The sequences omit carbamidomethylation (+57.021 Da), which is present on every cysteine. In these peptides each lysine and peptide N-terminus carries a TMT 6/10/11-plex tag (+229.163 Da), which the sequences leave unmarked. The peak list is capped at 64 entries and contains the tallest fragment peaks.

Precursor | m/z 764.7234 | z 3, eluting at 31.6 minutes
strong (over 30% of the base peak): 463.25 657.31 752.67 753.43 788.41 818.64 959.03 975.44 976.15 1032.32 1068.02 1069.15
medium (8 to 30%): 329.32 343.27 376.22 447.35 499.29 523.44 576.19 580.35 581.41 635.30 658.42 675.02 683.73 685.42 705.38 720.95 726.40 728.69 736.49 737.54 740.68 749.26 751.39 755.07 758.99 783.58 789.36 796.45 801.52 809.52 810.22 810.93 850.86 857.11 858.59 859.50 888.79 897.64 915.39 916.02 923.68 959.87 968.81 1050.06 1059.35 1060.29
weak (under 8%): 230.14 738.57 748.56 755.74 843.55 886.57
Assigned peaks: none made
ID: unidentified
Precursor neutral mass: 2291.148 Da

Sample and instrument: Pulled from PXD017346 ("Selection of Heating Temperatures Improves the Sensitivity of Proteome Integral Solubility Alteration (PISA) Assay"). Sample origin: Homo sapiens. Experimental condition: material: cell line lysate. Proteins were subjected to digestion with trypsin. Tandem mass spectra were obtained on Orbitrap Fusion by means of CID fragmentation. MS2 resolution: low (0.5 m/z tolerance).